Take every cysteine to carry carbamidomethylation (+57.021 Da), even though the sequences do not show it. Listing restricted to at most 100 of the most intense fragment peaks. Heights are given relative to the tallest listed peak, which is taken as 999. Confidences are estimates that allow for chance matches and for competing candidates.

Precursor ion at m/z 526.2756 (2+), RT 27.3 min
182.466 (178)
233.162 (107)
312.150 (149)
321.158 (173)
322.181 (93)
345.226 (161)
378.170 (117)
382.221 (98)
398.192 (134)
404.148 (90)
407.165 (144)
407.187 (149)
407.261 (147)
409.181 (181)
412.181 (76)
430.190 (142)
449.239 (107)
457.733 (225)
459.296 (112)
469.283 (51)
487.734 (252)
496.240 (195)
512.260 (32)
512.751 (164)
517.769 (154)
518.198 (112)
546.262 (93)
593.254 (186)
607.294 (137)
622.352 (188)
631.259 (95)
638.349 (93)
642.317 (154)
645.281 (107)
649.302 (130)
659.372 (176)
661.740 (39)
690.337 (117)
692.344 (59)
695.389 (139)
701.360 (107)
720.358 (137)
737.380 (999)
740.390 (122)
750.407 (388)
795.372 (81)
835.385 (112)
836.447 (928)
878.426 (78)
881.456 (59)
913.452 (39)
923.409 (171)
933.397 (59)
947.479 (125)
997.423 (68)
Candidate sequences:
1) NTVDYVNVK [99%]
Calculated mass: 1050.5346 Da; Bond coverage: 4 of 8; Neutral mass: 1050.537 Da
Assignments: y5 at 622.35; y6 at 737.38; y7 at 836.45; b4 at 430.19; b5 at 593.25; y6-NH3 at 720.36; b4-H2O at 412.18

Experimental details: Organism: Flavobacterium johnsoniae. Sample conditions: medium: CYE medium. The enzyme used for digestion was trypsin. Data acquired on timsTOF Pro.